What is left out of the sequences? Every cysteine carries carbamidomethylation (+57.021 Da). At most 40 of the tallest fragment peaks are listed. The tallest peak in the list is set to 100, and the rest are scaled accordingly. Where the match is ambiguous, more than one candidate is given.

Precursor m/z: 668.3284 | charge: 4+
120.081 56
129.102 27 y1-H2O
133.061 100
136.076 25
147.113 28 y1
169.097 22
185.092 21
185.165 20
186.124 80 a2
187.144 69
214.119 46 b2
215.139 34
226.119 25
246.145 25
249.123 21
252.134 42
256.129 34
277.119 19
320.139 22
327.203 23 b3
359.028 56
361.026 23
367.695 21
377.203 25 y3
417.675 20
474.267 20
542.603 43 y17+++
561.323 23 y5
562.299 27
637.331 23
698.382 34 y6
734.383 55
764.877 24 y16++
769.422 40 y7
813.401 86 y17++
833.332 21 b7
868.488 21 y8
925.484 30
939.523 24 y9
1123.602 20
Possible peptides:
1. NVLLDPQLVPGGGASEMAVAHALTEK, carrying an iron(III) ion in place of three protons (+52.911 Da) at an undetermined site (toss-up, 40%)

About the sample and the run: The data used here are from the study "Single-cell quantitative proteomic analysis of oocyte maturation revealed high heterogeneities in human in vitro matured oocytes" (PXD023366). Taxonomy: Homo sapiens. Experimental condition: material: oocyte (single cell); time: germinal vesicle stage; treatment: none (immature). Proteolysis: trypsin. Instrument used: Q Exactive HF. Fragmentation used: HCD.